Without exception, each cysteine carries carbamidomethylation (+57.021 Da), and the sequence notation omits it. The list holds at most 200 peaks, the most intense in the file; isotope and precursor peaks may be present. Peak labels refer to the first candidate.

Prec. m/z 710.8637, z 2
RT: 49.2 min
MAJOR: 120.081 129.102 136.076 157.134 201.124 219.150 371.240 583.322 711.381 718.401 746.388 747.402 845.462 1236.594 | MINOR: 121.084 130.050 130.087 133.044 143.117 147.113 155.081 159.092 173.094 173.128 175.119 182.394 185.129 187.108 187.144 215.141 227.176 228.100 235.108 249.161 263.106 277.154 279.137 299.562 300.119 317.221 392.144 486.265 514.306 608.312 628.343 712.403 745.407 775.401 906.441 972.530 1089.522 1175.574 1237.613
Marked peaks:
175.119 y1
371.240 y3
486.265 y4
583.322 y5
746.388 y6
845.462 y7
1089.522 y9
1236.594 y10
185.129 b2
157.134 a2
392.144 int. FDE
120.081 imm(F)
136.076 imm(Y)
121.084 imm(F) isotope
Best hit: AIFDEVYPDPVR (0.99)
PTMs: none | Monoisotopic mass: 1419.7034 Da | Precursor error: +6.6 ppm | Share of listed intensity explained: 40% | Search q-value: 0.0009 | Precursor neutral mass: 1419.713 Da | Residues the ladder does not order: A1-I2, D4-E5, P10-V11

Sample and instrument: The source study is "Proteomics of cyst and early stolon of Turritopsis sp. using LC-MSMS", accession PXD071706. The sample: organism: Turritopsis sp; material: early stolon; treatment: mechanical injury. Proteolysis was carried out with trypsin. Fragment spectra were generated by HCD and measured on LTQ Orbitrap.